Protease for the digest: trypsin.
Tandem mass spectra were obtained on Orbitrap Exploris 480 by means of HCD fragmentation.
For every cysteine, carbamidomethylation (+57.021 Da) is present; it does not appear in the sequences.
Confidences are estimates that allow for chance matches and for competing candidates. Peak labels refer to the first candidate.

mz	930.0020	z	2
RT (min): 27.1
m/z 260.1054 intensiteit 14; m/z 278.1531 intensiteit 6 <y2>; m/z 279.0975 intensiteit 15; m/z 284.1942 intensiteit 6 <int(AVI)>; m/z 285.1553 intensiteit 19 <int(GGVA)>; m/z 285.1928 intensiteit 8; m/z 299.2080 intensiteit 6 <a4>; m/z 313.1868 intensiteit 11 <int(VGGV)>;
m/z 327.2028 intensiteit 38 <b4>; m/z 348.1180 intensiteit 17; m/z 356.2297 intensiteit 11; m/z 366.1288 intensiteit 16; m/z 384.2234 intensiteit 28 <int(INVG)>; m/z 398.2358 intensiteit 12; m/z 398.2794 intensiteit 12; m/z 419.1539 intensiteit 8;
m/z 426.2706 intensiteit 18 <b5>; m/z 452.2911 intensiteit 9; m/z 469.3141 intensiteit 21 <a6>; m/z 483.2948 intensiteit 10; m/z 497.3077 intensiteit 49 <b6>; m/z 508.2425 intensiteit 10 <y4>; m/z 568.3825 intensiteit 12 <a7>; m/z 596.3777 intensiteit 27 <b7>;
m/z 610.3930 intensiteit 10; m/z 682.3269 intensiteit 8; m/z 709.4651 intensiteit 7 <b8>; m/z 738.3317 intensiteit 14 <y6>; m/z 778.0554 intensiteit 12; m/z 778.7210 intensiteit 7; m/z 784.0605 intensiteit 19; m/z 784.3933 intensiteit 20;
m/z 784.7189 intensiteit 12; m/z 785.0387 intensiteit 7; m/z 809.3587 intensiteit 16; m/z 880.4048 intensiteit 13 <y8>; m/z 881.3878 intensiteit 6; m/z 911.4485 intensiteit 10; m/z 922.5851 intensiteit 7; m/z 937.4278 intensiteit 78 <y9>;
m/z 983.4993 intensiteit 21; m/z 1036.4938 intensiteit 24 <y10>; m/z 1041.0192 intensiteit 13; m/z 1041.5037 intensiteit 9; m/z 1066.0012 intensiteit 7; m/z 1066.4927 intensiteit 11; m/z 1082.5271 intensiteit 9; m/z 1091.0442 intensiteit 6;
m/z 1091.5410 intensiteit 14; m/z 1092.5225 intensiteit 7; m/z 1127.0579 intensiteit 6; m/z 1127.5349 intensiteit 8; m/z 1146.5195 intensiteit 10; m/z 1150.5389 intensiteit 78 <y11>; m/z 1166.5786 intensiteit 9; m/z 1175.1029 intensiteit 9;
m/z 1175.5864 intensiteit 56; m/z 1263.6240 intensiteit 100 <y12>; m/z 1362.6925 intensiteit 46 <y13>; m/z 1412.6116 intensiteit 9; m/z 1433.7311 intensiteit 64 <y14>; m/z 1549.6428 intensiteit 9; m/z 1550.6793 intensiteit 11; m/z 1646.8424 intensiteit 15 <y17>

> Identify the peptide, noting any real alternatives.
LVGGVAVINVGAATETEMK 0.99

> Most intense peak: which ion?
The peak at m/z 1263.6240 comes from y12, that is, the last 12 residues (INVGAATETEMK), charge 1+.

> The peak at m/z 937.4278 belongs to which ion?
The identity of the m/z 937.4278 peak is y9: the last 9 residues (GAATETEMK), charge 1+.